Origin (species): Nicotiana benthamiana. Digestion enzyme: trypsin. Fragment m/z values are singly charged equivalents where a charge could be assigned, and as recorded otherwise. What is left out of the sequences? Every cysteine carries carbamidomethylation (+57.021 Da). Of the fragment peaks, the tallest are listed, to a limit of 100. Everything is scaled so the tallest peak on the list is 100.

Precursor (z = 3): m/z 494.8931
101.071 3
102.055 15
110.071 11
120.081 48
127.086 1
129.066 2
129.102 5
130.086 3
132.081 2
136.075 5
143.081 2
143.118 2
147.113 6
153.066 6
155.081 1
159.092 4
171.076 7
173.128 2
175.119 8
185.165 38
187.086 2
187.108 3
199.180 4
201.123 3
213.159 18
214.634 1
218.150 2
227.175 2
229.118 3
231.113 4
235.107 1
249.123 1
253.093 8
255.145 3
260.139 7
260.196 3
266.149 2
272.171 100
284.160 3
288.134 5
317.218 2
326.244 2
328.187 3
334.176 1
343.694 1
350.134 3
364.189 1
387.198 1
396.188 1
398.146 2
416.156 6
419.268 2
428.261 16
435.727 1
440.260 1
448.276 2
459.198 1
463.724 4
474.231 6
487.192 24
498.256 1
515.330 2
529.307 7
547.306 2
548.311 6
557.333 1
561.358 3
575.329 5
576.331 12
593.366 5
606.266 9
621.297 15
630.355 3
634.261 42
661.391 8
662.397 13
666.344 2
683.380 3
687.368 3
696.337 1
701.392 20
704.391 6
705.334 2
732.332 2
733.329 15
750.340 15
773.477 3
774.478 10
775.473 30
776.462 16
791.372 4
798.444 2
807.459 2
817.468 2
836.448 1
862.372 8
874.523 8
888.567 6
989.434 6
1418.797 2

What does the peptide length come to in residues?
12 amino acid residues.

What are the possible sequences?
HDYAFVEFSDPR (prob. 99%)

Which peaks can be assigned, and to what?
102.055  imm. E
110.071  imm. H
120.081  imm. F
136.075  imm. Y
175.119  y1+
201.123  internal VE-CO
229.118  internal VE
235.107  internal YA
253.093  b2+
255.145  y2-NH3+
272.171  y2+
350.134  internal DYA
387.198  y3+
398.146  b3-H2O+
416.156  b3+
459.198  a4+
474.231  y4+
487.192  b4+
606.266  a5+
621.297  y5+
634.261  b5+
705.334  a6+
732.332  y6-H2O+
733.329  b6+
750.340  y6+
862.372  b7+

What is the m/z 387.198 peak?
You are looking at y3+ at m/z 387.198, which corresponds to the last 3 residues (DPR), charge 1+.

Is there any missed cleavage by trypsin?
No missed cleavages.

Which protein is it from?
Serine/arginine-rich splicing factor RS2Z33-like isoform X1 (LOC104216605, A0A1U7VJA2, Nicotiana sylvestris), residues 45 to 56 (shared; other genes: 2).